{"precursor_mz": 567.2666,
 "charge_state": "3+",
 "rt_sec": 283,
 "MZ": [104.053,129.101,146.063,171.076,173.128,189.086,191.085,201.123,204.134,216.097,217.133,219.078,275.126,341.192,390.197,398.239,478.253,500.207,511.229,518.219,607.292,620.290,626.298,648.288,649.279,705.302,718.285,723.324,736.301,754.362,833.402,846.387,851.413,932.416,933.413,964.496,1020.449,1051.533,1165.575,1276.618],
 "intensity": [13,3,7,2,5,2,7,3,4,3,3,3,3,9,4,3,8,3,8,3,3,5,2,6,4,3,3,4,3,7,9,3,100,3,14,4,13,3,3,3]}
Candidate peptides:
1. MSTSQNSIPFEHHGK | 0.99
Mods: none; Formula: C72H110N22O24S; Calculated mass: 1698.7784 Da; Intensity explained: 75%; Bonds covered: 10 of 14; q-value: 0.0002; Precursor neutral mass: 1698.778 Da
Ion assignments:
* 204.134 = y2
* 341.192 = y3
* 478.253 = y4
* 607.292 = y5
* 754.362 = y6
* 851.413 = y7
* 964.496 = y8
* 1051.533 = y9
* 1165.575 = y10
* 219.078 = b2
* 736.301 = b7
* 129.101 = y1-H2O
* 833.402 = y7-H2O
* 1276.618 = y11-NH3
* 718.285 = b7-H2O
* 191.085 = a2
* 171.076 = int(ST-H2O)
* 173.128 = int(SI-CO)
* 189.086 = int(ST)
* 201.123 = int(SI)
* 216.097 = int(SQ)
* 275.126 = int(HH)
* 511.229 = int(PFEH)
* 648.288 = int(PFEHH)
* 104.053 = imm. M

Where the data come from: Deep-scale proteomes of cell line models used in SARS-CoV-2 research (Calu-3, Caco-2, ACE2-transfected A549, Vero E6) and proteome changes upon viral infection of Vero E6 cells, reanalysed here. Digestion: trypsin. Recorded on Orbitrap Fusion Lumos.